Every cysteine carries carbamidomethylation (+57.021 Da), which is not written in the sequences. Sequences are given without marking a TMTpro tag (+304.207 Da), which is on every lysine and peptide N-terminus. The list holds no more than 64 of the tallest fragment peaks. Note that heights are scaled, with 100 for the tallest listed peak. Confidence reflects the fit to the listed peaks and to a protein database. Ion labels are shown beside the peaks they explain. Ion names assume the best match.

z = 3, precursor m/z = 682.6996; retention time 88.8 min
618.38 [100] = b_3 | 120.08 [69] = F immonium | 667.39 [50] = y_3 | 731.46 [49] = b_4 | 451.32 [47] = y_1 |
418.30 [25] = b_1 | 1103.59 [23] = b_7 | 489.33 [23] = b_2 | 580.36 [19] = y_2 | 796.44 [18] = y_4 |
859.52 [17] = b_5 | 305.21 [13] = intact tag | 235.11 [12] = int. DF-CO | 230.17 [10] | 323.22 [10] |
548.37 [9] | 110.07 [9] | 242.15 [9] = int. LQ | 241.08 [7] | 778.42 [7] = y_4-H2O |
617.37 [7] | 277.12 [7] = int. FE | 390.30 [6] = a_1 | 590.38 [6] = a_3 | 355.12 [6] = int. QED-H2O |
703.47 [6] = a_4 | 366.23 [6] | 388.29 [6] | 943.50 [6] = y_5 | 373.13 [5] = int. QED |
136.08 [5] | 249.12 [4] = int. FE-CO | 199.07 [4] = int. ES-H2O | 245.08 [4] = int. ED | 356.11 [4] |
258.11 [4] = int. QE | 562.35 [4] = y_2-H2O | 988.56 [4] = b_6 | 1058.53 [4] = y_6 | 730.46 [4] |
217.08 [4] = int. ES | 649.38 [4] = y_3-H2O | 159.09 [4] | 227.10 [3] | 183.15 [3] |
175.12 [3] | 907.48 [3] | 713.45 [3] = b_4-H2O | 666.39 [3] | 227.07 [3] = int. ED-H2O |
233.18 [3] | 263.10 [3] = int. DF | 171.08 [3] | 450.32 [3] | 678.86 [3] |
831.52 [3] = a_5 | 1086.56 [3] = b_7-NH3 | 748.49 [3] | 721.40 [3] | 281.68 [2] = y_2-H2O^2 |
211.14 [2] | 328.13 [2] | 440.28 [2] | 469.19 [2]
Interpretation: IAELQEDFESEK
Confidence: 99%
Elemental formula: C78[13C]14H146N16[15N]4O31; Theoretical neutral mass: 2045.0814 Da; Mass error: -2.2 ppm; Cleavages seen: 11 of 11; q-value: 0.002; Termini: one end was not made by the enzyme; Residues whose order the peaks leave open: none

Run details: The sample was prepared from Homo sapiens. Protease: trypsin. Spectra were recorded on Orbitrap Exploris 480 using HCD fragmentation.